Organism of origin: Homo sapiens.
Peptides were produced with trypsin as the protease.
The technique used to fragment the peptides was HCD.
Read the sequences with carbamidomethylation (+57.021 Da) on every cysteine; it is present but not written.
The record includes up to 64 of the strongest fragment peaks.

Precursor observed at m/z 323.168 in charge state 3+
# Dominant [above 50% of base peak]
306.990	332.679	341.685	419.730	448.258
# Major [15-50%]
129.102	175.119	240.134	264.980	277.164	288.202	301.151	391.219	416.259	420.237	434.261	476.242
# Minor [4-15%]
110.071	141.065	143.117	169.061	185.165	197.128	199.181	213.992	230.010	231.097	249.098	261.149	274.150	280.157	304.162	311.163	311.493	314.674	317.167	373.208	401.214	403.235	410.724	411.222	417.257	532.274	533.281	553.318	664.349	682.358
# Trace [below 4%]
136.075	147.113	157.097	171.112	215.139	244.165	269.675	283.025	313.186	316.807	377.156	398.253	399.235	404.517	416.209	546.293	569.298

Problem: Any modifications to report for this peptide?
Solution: No modifications to list.

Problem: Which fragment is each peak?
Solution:
y1 +R 175.119
y2 +L 288.202
y3 +Q 416.259
y4 +H 553.318
y4++ 277.164
y5 +E 682.358
y5++ 341.685
y6++ +V 391.219
y6+++ 261.149
y7++ +G 419.730
y7+++ 280.157
y3-H2O 398.253
y3-NH3 399.235
y5-H2O 664.349
y5-H2O++ 332.679
y7-H2O++ 410.724
b2-H2O 169.061
prec-H2O+++ 317.167
int. GV-CO 129.102
int. GV 157.097
imm. H 110.071
y7-H2O++ iso1 411.222

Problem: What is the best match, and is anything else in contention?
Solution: EGVEHQLR 0.99